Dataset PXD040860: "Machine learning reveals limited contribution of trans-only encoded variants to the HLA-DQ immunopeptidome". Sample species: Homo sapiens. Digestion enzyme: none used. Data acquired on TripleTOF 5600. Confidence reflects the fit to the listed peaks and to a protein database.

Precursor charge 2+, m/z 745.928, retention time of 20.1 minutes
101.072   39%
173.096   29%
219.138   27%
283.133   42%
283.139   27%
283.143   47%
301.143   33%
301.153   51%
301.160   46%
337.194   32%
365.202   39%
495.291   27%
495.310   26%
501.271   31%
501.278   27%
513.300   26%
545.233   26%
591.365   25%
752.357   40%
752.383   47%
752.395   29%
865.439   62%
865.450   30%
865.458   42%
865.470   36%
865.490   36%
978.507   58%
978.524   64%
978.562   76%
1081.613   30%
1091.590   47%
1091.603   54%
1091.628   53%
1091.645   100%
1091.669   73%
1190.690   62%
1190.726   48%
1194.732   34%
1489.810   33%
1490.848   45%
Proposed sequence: TAQVIILNHPGQIS - confident
Modified residues: none
Matched intensity: 35%
Cleavages seen: 8 of 13
Precursor neutral mass: 1489.841 Da
Stretches of unproven order: T1-A2, N8-H9, P10-Q12, I13-S14
Fragment annotation:
imm Q 101.072
b2 173.096
y2 219.138
b3-H2O 283.139
internal PGQ 283.143
b3 301.153
b5-H2O 495.291
y5 501.271
b5 513.300
y7 752.357
y8 865.450
y9 978.524
y10 1091.628
y11 1190.690
precursor 1490.848